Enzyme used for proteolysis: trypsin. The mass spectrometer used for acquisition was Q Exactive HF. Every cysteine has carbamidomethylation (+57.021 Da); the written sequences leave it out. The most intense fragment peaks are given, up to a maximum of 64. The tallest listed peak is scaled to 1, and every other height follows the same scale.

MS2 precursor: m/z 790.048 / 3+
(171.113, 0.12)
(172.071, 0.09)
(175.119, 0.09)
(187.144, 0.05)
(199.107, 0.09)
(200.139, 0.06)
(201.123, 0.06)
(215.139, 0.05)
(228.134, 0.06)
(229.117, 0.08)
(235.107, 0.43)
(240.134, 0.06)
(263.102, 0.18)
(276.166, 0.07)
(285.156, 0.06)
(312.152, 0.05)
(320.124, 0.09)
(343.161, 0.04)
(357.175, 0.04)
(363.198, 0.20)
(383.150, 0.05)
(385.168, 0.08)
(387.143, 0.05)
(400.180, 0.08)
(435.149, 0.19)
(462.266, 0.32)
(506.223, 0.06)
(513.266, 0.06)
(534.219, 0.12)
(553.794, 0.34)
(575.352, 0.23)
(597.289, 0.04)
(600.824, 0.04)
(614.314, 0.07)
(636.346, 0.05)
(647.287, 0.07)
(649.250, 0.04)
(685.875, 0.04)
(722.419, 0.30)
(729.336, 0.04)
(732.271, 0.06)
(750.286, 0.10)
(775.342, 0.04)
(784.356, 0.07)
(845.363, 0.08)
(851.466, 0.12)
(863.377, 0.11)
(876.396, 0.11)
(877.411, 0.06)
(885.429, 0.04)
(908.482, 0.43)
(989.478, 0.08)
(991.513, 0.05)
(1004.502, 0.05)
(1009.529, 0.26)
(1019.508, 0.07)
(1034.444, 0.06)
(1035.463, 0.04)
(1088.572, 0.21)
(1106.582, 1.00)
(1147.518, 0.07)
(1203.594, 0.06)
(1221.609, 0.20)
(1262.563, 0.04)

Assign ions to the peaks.
171.113: internal-LG | 172.071: internal-GN | 175.119: y1 | 187.144: internal-TL-CO | 199.107: internal-PT | 200.139: internal-NL-CO | 201.123: internal-LD-CO | 215.139: internal-TL | 228.134: internal-NL | 229.117: internal-LD | 235.107: a2 | 263.102: b2 | 276.166: y2 | 285.156: internal-LGN | 320.124: b3 | 343.161: internal-NLD | 363.198: y3 | 385.168: internal-PTGE | 400.180: internal-GNLD | 435.149: b4 | 462.266: y4 | 506.223: a5 | 534.219: b5 | 553.794: y10 2+ | 575.352: y5 | 649.250: b6 | 722.419: y6 | 750.286: b7 | 845.363: b8-H2O | 851.466: y7 | 863.377: b8 | 908.482: y8 | 991.513: y9-H2O | 1009.529: y9 | 1034.444: b10 | 1088.572: y10-H2O | 1106.582: y10 | 1147.518: b11 | 1203.594: y11-H2O | 1221.609: y11

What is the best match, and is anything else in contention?
DFGDVDTLGNLDPTGEFIVSTR [0.99]

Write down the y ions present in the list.
y1, y2, y3, y4, y5, y6, y7, y8, y9, y10 and y11.

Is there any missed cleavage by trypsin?
Missed cleavages: none.

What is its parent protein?
arginine kinase (A0A7M7QZS6), residues 149 to 170 (other genes whose proteins hold it: 2).